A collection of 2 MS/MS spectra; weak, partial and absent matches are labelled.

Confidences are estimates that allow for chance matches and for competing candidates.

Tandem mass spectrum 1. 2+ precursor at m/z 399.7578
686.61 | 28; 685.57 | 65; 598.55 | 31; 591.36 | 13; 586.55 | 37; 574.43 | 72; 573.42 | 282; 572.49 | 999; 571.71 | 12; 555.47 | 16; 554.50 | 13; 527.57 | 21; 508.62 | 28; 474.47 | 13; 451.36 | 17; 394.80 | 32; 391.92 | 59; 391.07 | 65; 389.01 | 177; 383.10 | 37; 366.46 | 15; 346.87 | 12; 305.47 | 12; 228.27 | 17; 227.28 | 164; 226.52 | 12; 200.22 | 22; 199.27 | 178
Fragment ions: a2 at 199.27, b2 at 227.28, prec-H2O^2+ at 391.07, a6 at 527.57, y6 at 572.49, y6 isotope at 573.42, y7 at 685.57, y7 isotope at 686.61
Assignment: IIGTLGPK
ID confidence: low, 50%
Not ruled out: other (low, 50%)

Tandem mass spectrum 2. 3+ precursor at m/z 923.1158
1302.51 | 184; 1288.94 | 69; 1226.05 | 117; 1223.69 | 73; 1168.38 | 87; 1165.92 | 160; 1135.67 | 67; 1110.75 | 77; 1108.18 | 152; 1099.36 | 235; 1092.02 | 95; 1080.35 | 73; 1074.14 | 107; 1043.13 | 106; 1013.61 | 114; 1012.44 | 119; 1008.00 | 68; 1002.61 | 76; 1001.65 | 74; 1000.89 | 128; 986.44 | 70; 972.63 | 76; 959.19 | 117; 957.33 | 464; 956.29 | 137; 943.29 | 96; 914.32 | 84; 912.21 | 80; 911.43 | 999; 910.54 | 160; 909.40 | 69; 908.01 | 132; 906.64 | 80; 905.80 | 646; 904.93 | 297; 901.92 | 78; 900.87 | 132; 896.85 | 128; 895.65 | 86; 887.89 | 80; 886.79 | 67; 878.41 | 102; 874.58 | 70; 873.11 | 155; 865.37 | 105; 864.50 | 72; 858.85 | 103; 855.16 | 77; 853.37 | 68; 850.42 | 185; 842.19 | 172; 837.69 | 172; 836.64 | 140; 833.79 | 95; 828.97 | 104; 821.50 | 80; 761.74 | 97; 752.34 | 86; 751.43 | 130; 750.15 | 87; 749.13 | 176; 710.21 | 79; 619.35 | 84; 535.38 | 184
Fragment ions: y6 at 751.43, y14^2+ at 821.50, y7 at 850.42, y17^2+ at 957.33, y19^2+ at 1043.13, b12-H2O at 1223.69
Assignment: VLLLDEATSALDAESEFLVQDAM(+15.99)DR
ID confidence: low, 55%
Not ruled out: other (low, 45%)

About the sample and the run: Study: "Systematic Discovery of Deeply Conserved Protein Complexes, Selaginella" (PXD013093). Origin (species): Selaginella moellendorffii. Enzyme: trypsin. The spectra were recorded on Orbitrap Fusion Lumos. The fragment scans are low resolution (about ±0.5 m/z).